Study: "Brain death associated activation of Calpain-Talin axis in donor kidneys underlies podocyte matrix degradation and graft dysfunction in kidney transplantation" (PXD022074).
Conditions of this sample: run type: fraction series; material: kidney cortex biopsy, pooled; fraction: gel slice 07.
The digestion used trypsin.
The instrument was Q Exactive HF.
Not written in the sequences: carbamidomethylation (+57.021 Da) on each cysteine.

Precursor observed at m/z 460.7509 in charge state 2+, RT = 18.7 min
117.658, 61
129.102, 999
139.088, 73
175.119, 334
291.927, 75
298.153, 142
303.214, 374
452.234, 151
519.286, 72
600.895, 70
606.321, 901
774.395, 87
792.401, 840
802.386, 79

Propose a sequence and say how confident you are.
KWSSEKR
Posterior probability: 0.99

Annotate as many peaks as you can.
y(1)+: 175.119
b(2)-NH3+: 298.153
y(2)+: 303.214
precursor-NH3++: 452.234
y(4)+: 519.286
y(5)+: 606.321
y(6)-H2O+: 774.395
y(6)+: 792.401

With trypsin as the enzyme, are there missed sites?
The peptide has 2, after K1 and K6.

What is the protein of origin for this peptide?
2-oxoglutarate dehydrogenase-like, mitochondrial (OGDHL, Q9ULD0), residues 258 to 264 (other genes whose proteins hold it: 1).

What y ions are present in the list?
y1, y2, y4, y5 and y6.

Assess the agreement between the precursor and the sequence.
Theoretical m/z = 460.7511, thus error = -0.3 ppm.